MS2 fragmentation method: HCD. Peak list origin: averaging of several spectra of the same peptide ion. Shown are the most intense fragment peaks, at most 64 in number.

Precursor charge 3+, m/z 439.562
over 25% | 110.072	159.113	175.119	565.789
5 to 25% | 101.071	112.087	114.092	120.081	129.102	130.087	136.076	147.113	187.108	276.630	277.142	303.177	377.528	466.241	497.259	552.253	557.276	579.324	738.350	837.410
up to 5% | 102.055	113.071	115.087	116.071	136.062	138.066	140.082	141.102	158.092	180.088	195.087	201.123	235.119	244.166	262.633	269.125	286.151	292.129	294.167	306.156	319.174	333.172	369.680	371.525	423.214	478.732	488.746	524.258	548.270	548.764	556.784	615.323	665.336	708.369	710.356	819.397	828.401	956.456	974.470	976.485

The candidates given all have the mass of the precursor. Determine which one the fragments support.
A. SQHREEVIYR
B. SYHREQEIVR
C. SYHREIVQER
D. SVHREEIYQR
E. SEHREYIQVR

D, SVHREEIYQR.

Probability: 99%
Marked peaks: 175.119 y1, 303.177 y2, 466.241 y3, 579.324 y4, 708.369 y5, 837.410 y6, 497.259 y7²⁺, 565.789 y8²⁺, 377.528 y8³⁺, 615.323 y9²⁺, 187.108 b2, 738.350 b6, 369.680 b6²⁺, 158.092 y1-NH3, 286.151 y2-NH3, 819.397 y6-H2O, 976.485 y7-NH3, 488.746 y7-NH3²⁺, 556.784 y8-H2O²⁺, 557.276 y8-NH3²⁺, 306.156 b3-H2O, 159.113 a2, 710.356 a6, 292.129 internal YQ, 294.167 internal HR, 423.214 internal HRE, 552.253 internal HREE, 101.071 imm Q, 102.055 imm E, 110.072 imm H, 112.087 imm R-NH3, 136.076 imm Y